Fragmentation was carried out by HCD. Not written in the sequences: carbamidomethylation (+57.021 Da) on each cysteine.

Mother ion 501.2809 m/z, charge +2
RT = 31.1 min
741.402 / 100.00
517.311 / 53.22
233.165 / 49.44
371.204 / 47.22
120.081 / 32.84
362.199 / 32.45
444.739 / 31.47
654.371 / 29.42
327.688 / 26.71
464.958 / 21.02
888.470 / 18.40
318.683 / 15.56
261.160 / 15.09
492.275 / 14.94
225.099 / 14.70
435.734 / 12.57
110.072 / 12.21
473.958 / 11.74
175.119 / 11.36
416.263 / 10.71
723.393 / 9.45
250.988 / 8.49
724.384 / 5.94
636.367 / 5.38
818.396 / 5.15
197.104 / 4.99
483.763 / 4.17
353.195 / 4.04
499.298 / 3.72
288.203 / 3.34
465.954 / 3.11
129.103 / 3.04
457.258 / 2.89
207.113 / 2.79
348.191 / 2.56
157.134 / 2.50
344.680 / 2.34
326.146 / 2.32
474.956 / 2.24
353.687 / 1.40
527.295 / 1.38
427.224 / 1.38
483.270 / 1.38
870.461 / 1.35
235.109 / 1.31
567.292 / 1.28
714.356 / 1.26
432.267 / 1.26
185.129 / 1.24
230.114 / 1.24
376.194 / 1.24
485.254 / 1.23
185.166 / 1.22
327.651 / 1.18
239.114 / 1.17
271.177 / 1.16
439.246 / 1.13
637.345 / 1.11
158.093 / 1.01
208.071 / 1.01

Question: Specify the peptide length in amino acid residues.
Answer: 8 amino acid residues.

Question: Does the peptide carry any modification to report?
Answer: No modification to report.

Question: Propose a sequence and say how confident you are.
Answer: LFSHTQLR (confidence 99%)

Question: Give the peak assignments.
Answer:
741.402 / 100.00 y6+
517.311 / 53.22 y4+
233.165 / 49.44 a2+
371.204 / 47.22 y6++
120.081 / 32.84 immonium F
362.199 / 32.45 y6-H2O++
444.739 / 31.47 y7++
654.371 / 29.42 y5+
327.688 / 26.71 y5++
464.958 / 21.02 ?
888.470 / 18.40 y7+
318.683 / 15.56 y5-H2O++
261.160 / 15.09 b2+
492.275 / 14.94 p-H2O++
225.099 / 14.70 int(SH)
435.734 / 12.57 y7-H2O++
110.072 / 12.21 immonium H
473.958 / 11.74 ?
175.119 / 11.36 y1+
416.263 / 10.71 y3+
723.393 / 9.45 y6-H2O+
250.988 / 8.49 ?
724.384 / 5.94 ?
636.367 / 5.38 ?
818.396 / 5.15 ?
197.104 / 4.99 int(SH-CO)
483.763 / 4.17 ?
353.195 / 4.04 ?
499.298 / 3.72 y4-H2O+
288.203 / 3.34 y2+
465.954 / 3.11 ?
129.103 / 3.04 ?
457.258 / 2.89 a4+
207.113 / 2.79 int(FS-CO)
348.191 / 2.56 b3+
157.134 / 2.50 ?
344.680 / 2.34 ?
326.146 / 2.32 int(SHT)
474.956 / 2.24 ?
353.687 / 1.40 ?
527.295 / 1.38 ?
427.224 / 1.38 ?
483.270 / 1.38 ?
870.461 / 1.35 y7-H2O+
235.109 / 1.31 int(FS)
567.292 / 1.28 ?
714.356 / 1.26 b6+
432.267 / 1.26 ?
185.129 / 1.24 ?
230.114 / 1.24 int(TQ)
376.194 / 1.24 ?
485.254 / 1.23 b4+
185.166 / 1.22 ?
327.651 / 1.18 ?
239.114 / 1.17 int(HT)
271.177 / 1.16 y2-NH3+
439.246 / 1.13 ?
637.345 / 1.11 y5-NH3+
158.093 / 1.01 y1-NH3+
208.071 / 1.01 ?

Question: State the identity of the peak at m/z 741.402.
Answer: m/z 741.402 is y6+: the last 6 residues (SHTQLR), charge 1+.